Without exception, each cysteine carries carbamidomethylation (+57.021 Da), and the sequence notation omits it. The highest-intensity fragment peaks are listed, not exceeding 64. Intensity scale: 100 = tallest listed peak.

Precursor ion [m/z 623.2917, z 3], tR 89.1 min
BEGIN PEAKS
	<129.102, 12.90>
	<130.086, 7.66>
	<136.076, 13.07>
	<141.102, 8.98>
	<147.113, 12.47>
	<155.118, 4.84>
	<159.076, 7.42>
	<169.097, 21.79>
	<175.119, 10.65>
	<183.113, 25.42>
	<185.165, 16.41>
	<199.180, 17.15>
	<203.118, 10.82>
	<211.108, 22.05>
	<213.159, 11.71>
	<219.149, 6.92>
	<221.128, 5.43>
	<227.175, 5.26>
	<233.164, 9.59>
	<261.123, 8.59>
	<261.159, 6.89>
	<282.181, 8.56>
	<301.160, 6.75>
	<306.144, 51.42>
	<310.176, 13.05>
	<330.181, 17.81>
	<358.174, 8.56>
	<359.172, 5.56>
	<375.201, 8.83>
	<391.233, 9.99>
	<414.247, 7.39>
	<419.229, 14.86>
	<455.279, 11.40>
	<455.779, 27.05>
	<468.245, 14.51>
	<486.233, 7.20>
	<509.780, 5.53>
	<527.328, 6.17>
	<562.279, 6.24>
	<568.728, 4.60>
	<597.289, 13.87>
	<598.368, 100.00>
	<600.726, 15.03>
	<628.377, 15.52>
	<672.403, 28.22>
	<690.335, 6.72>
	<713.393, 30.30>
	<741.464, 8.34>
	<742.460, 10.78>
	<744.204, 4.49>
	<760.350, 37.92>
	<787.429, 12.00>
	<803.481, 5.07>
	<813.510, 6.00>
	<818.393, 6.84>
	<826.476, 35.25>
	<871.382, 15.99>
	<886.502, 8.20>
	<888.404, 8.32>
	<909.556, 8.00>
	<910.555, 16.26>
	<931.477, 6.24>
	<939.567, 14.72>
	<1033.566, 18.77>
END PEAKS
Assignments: y1 at 175.12, y5 at 562.28, y6 at 690.34, y7 at 818.39, y8 at 931.48, b2 at 159.08
What it could be: {"SASEDFNSVIQQMAQGR": "90%"}
Chemical formula: C76H122N24O29S
Theoretical neutral mass: 1866.8530 Da
Bond coverage: 6 of 16
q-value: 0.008
From protein: InaD-like protein (Patj, Q63ZW7)
Residues: 114-130
Observed mass: 1866.853 Da

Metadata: Derived from Mus musculus. Sample conditions: strain: C57BL/6; material: jejunum enterocytes. Digestion of the proteins employed trypsin. Frag. method: HCD.